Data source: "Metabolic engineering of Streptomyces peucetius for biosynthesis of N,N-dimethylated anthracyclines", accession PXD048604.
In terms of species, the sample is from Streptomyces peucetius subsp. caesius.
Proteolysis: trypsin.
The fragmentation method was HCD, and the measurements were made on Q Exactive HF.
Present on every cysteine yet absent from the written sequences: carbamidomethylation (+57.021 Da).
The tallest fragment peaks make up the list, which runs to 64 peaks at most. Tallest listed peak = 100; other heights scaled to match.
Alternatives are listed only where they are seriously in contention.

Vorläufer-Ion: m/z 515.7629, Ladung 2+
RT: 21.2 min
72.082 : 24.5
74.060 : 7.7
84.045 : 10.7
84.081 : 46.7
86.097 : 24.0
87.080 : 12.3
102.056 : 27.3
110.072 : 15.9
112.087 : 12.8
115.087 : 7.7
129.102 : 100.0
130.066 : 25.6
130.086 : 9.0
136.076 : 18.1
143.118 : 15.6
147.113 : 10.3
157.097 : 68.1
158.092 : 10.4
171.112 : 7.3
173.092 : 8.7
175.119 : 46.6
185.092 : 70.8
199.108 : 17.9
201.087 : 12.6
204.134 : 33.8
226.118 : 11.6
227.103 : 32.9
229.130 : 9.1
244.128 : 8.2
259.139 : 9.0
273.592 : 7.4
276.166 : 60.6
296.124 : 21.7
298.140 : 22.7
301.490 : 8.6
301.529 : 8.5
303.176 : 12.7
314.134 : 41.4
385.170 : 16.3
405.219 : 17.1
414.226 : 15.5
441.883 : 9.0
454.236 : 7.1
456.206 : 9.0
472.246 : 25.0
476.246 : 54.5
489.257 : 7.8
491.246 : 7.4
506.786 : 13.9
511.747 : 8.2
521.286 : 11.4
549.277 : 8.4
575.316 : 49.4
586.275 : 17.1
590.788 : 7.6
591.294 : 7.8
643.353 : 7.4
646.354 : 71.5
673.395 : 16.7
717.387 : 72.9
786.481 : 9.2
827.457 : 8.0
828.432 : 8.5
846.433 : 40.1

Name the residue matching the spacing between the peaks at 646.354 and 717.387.
Here the gap is 71.033, a match for alanine (A) with its residue mass of 71.037.

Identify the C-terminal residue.
The residue is arginine (R).

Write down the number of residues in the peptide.
Number of residues: 10.

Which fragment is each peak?
y1 175.119
y2 276.166
y4 476.246
y5 575.316
y6 646.354
y7 717.387
y8 846.433
y9^2 472.246
b2 185.092
b3 314.134
b4 385.170
b5 456.206
y1-NH3 158.092
y2-NH3 259.139
b3-H2O 296.124
a2 157.097
internal AV-CO 143.118
internal AV 171.112
internal EA-CO 173.092
internal PE-CO 199.108
internal EA 201.087
internal PE 227.103
internal PEA 298.140
immonium V 72.082
immonium T 74.060
immonium E-H2O 84.045
immonium E 102.056
immonium R-NH3 112.087

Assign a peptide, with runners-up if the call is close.
SPEAAVAETR (0.99)

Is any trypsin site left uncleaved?
Missed cleavages: none.

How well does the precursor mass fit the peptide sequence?
The computed m/z is 515.7618; the error is therefore +2.1 ppm.

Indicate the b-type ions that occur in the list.
b2, b3, b4 and b5.

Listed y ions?
y1, y2, y4, y5, y6, y7, y8 and y9.